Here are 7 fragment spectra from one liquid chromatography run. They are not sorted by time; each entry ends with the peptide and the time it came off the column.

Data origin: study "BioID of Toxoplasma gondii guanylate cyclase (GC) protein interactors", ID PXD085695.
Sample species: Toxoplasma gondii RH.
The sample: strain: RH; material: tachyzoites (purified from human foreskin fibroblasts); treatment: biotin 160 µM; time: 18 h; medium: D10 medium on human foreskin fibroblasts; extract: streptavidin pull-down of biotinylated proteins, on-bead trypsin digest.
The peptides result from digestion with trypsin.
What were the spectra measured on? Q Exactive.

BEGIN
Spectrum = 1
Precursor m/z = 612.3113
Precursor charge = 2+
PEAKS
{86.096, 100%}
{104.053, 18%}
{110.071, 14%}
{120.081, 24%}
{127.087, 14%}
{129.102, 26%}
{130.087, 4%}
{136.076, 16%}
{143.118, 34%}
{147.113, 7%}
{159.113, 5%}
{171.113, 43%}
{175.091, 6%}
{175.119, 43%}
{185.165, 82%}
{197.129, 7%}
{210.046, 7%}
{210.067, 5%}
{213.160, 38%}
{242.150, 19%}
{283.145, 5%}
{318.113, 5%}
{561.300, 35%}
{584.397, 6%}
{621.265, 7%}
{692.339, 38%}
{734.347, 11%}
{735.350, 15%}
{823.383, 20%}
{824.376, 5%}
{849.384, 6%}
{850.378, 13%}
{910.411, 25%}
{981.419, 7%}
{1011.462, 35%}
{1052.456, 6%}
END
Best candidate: VLTSMMGTVER - very strong, 99%
Annotated peaks: 86.096: immonium L/I; 104.053: immonium M; 175.119: y1; 185.165: a2; 213.160: b2; 561.300: y5; 692.339: y6; 823.383: y7; 910.411: y8; 1011.462: y9
Apparently also in the isolation window: VAAMDIEEGMR/2 at m/z 611.29, with 171.113: b2; 242.150: b3; 621.265: y5; 734.347: y6; 849.384: y7
Elution time: 54.5 minutes

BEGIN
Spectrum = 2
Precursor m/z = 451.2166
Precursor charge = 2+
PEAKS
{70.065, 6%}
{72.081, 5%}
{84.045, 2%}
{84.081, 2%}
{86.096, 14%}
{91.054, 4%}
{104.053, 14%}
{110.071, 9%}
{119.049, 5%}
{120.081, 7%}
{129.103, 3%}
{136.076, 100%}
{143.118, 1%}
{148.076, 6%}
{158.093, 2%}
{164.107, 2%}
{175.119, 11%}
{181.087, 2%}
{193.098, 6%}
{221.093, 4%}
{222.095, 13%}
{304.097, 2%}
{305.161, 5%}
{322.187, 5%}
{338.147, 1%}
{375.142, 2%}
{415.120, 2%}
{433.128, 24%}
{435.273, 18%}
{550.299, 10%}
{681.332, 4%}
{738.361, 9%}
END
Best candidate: YGMDIFR - very strong, 99%
Annotated peaks: 86.096: immonium L/I; 104.053: immonium M; 120.081: immonium F; 136.076: immonium Y; 158.093: y1-NH3; 175.119: y1; 193.098: a2; 221.093: b2; 304.097: internal-GMD; 305.161: y2-NH3; 322.187: y2; 435.273: y3; 550.299: y4; 681.332: y5; 738.361: y6
Elution time: 68.8 minutes

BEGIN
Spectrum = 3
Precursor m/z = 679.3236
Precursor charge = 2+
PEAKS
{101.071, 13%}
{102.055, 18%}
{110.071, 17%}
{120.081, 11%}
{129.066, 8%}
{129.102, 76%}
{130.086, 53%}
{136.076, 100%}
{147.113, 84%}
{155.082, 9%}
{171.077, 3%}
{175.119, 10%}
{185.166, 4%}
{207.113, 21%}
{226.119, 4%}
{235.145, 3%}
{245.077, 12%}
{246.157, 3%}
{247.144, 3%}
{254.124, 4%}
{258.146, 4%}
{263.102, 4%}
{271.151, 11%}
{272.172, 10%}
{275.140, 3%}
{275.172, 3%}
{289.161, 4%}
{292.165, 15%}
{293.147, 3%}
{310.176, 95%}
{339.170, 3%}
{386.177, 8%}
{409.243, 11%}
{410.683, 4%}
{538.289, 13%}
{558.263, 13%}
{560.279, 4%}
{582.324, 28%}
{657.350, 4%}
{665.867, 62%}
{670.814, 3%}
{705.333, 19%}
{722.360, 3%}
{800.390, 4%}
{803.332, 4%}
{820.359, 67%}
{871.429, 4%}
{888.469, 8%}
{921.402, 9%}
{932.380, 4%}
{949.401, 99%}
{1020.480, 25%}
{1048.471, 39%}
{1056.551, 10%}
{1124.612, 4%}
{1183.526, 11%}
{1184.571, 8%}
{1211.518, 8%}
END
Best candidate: NRDTAFDEVYK - very strong, 99%
Annotated peaks: 102.055: immonium E; 120.081: immonium F; 129.102: y1-H2O; 130.086: y1-NH3; 136.076: immonium Y; 147.113: y1; 245.077: internal-DE; 254.124: b2-NH3; 263.102: internal-FD; 271.151: b2; 292.165: y2-H2O; 293.147: y2-NH3; 310.176: y2; 386.177: b3; 409.243: y3; 410.683: b7++; 538.289: y4; 558.263: b5; 670.814: precursor-NH3++; 705.333: b6; 800.390: y6; 803.332: b7-NH3; 820.359: b7; 871.429: y7; 921.402: a8; 932.380: b8-NH3; 949.401: b8; 1020.480: a9; 1048.471: b9
Elution time: 37.1 minutes

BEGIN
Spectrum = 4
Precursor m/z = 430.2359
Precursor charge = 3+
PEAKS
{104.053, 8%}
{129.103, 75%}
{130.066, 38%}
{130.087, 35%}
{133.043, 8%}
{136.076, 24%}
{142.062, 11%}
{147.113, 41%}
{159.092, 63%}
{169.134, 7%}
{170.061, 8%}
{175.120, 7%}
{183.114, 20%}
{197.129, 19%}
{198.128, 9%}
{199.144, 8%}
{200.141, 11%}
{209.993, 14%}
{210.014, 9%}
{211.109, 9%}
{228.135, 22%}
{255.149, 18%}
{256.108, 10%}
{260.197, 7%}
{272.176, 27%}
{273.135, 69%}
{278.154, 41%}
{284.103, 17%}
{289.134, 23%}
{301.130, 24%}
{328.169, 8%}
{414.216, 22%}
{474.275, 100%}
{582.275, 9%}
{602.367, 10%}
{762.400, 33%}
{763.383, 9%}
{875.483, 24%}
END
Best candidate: INWLC(+57.02)KPVMK - very strong, 99%
Annotated peaks: 104.053: immonium M; 129.103: y1-H2O; 130.087: y1-NH3; 133.043: immonium C(cam); 147.113: y1; 159.092: immonium W; 169.134: internal-PV-CO; 197.129: internal-PV; 200.141: a2; 211.109: b2-NH3; 228.135: b2; 273.135: internal-NW-CO; 278.154: y2; 289.134: internal-C(+57.02)K; 301.130: internal-NW; 328.169: internal-PVM; 414.216: b3; 474.275: y4; 602.367: y5; 762.400: y6; 875.483: y7
Elution time: 57.4 minutes

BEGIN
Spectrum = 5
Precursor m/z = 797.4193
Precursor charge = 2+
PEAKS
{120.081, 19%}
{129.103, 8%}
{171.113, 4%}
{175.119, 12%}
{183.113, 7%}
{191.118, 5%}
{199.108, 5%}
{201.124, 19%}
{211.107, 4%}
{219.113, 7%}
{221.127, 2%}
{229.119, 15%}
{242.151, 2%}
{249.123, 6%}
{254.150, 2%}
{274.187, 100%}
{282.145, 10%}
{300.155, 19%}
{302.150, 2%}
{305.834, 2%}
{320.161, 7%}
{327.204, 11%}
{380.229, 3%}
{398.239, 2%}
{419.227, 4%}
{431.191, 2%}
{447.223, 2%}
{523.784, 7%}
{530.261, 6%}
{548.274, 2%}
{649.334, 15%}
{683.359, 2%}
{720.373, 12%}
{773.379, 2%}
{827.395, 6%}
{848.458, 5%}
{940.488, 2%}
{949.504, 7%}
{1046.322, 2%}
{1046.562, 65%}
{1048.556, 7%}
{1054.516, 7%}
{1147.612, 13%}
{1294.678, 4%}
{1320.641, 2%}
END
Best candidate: EVAFTPTKAPYDVR - very strong, 99%
Annotated peaks: 120.081: immonium F; 171.113: internal-VA; 175.119: y1; 191.118: internal-AF-CO; 199.108: internal-TP; 201.124: a2; 211.107: b2-H2O; 219.113: internal-AF; 221.127: internal-FT-CO; 229.119: b2; 249.123: internal-FT; 274.187: y2; 282.145: b3-H2O; 300.155: b3; 302.150: internal-AFT-H2O; 320.161: internal-AFT; 327.204: internal-PTK; 398.239: internal-PTKA; 419.227: a4; 447.223: b4; 523.784: y9++; 530.261: b5-H2O; 548.274: b5; 649.334: y5; 683.359: y12++; 720.373: y6; 848.458: y7; 949.504: y8; 1046.562: y9; 1147.612: y10; 1294.678: y11; 1320.641: b12
Elution time: 53.6 minutes

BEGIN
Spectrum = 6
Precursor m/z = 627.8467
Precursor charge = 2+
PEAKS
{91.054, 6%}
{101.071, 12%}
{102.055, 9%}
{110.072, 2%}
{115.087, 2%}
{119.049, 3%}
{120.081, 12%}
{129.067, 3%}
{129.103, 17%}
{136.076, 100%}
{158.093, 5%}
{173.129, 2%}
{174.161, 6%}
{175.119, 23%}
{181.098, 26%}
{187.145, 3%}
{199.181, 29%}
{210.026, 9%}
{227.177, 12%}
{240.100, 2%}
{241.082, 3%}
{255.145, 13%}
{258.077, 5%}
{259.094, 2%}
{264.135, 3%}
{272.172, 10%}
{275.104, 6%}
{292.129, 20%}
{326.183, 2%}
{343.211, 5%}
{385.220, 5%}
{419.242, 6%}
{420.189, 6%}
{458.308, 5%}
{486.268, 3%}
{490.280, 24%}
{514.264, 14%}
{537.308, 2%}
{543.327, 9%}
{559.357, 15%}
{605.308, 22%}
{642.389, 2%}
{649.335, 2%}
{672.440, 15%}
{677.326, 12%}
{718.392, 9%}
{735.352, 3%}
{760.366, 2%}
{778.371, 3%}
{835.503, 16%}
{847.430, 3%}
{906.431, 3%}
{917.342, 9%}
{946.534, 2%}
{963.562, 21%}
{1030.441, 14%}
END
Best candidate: YQQYLTALVR - very strong, 99%
Annotated peaks: 101.071: immonium Q; 136.076: immonium Y; 158.093: y1-NH3; 175.119: y1; 264.135: a2; 275.104: b2-NH3; 292.129: b2; 420.189: b3; 458.308: y4; 537.308: y9-H2O++; 559.357: y5; 672.440: y6; 835.503: y7; 946.534: y8-NH3; 963.562: y8
Apparently also in the isolation window: RLDEYTQEEIDAFPR/3 at m/z 627.97, with 272.172: y2; 385.220: b3; 419.242: y3; 490.280: y4; 514.264: b4; 605.308: y5; 677.326: b5; 718.392: y6; 778.371: b6; 847.430: y7; 906.431: b7
Elution time: 69.4 minutes

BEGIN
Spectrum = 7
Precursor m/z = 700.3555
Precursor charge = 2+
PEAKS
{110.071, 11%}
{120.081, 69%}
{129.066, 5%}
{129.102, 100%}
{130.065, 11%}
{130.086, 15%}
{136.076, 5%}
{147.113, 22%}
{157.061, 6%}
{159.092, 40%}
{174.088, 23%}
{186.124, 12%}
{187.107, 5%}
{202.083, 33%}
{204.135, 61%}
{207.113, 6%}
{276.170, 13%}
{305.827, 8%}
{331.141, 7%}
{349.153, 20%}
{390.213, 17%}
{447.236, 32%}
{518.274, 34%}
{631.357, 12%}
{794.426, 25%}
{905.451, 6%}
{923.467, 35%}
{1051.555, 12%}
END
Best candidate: NSFKEYLAGWGK - very strong, 99%
Annotated peaks: 120.081: immonium F; 129.066: internal-AG; 129.102: y1-H2O; 130.086: y1-NH3; 136.076: immonium Y; 147.113: y1; 159.092: immonium W; 174.088: a2; 186.124: y2-H2O; 187.107: y2-NH3; 202.083: b2; 204.135: y2; 276.170: internal-FK; 331.141: b3-H2O; 349.153: b3; 390.213: y3; 447.236: y4; 518.274: y5; 631.357: y6; 794.426: y7; 905.451: y8-H2O; 923.467: y8; 1051.555: y9
Elution time: 69.4 minutes